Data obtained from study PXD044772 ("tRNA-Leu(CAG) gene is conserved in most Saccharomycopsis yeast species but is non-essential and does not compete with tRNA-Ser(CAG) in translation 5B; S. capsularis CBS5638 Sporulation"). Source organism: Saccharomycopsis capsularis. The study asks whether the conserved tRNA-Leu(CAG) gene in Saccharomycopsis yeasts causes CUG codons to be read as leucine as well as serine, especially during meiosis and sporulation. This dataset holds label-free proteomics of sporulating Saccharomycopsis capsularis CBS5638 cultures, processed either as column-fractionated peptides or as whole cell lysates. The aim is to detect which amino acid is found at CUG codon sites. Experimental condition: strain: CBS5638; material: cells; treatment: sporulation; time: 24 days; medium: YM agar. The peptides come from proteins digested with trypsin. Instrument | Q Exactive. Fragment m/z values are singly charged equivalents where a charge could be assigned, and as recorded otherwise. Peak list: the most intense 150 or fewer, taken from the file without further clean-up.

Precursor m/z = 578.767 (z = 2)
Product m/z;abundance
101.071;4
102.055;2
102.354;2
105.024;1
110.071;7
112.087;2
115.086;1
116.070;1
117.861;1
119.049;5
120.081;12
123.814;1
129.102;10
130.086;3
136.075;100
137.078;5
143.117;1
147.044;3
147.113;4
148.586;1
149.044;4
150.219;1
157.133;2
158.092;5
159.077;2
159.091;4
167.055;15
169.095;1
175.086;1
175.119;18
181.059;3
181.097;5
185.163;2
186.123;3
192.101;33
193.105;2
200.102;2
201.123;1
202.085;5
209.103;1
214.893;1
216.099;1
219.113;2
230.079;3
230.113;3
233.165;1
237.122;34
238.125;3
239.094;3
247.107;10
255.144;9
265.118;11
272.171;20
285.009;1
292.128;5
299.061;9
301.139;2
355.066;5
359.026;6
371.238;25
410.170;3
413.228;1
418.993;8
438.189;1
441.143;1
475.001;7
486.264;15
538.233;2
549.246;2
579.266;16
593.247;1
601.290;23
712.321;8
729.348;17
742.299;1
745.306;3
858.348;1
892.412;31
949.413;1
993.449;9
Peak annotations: 175.119 y1, 272.171 y2, 371.238 y3, 486.264 y4, 601.290 y5, 729.348 y6, 892.412 y7, 993.449 y8, 265.118 b2, 158.092 y1-NH3, 255.144 y2-NH3, 712.321 y6-NH3, 247.107 b2-H2O, 410.170 b3-H2O, 538.233 b4-H2O, 237.122 a2, 292.128 int YQ, 101.071 imm Q, 112.087 imm R-NH3, 136.075 imm Y, 137.078 imm Y isotope, 238.125 a2 isotope
Best candidate: YTYQDDVPR
Confidence in the match: 99%
Lower-ranked matches: nothing close
Modified residues: none
Elemental formula: C51H73N13O18
Explained intensity: 61%
Backbone bonds with an ion: 8 of 8
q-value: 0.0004
Protein match: Homoaconitase, mitochondrial (DASC09_055310, A0AAV5QUF8)
Location: 532-540
Neutral mass: 1155.519 Da
Residues whose order the peaks leave open: none